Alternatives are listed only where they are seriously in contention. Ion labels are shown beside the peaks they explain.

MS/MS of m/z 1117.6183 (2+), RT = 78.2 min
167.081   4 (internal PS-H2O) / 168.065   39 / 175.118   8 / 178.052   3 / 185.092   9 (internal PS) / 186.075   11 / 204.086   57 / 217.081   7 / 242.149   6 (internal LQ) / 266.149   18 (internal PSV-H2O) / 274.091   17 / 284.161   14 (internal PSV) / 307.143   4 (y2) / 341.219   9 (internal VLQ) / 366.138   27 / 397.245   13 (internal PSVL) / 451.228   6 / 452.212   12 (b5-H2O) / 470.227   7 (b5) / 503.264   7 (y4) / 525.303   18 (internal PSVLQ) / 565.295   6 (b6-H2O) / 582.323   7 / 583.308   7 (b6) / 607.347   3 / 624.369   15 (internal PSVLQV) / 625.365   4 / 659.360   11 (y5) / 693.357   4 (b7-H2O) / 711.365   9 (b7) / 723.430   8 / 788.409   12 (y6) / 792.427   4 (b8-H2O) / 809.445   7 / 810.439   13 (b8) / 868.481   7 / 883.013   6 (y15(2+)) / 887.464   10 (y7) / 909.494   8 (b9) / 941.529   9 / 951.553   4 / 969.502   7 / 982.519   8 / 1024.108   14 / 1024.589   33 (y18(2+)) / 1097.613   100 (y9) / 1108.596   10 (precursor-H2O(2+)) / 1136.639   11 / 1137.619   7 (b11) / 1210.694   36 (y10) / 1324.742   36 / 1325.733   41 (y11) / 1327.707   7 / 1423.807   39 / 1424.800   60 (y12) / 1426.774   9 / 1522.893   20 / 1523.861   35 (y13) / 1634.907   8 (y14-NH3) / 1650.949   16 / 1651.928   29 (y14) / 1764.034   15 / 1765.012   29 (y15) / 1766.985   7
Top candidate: GQ[Deamidated]PSVLQVVN[Deamidated]LPIVERPVC[Carbamidomethyl]K (almost certain)
PTMs: deamidation on Q2, deamidation on N10 and carbamidomethylation on C19; Formula: C99H168N26O30S; Mass error: +3.6 ppm; Intensity explained: 60%; From protein: Prothrombin (F2, P00734); Species: Homo sapiens; Measured neutral mass: 2233.222 Da

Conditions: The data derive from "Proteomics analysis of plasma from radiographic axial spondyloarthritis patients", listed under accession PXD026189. Sample organism: Homo sapiens. The sample: material: depleted plasma; time: baseline; treatment: none (pre-treatment); clinical group: axial spondyloarthritis, responder. Digested with trypsin. Acquired on Q Exactive HF.